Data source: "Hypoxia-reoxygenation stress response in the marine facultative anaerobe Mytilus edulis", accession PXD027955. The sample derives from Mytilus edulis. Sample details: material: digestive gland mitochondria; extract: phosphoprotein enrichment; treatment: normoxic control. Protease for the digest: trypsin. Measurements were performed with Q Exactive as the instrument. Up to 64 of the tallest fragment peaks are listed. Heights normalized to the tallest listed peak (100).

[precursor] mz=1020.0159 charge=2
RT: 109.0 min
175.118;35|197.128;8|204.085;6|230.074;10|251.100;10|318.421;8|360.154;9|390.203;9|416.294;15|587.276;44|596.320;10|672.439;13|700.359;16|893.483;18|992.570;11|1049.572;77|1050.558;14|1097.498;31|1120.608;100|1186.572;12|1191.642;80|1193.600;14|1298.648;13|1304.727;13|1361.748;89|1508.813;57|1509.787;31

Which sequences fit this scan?
* ANDTEFGLAAGVFTNDLKR	confident

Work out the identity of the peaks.
175.118 y1; 230.074 int ND; 416.294 y3; 596.320 y11++; 893.483 y7; 1049.572 y9; 1120.608 y10; 1191.642 y11; 1304.727 y12; 1361.748 y13; 1508.813 y14

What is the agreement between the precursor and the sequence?
The mass error is +2.6 ppm, as the calculated m/z is 1020.0133.

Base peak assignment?
Peak m/z 1120.608 -> y10: the last 10 residues (AGVFTNDLKR), charge 1+.

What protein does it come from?
ALDH9A1 (MEDL_43332, A0A8S3TG72), residues 241 to 259.

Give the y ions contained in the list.
y1, y3, y7, y9, y10, y11, y12, y13 and y14.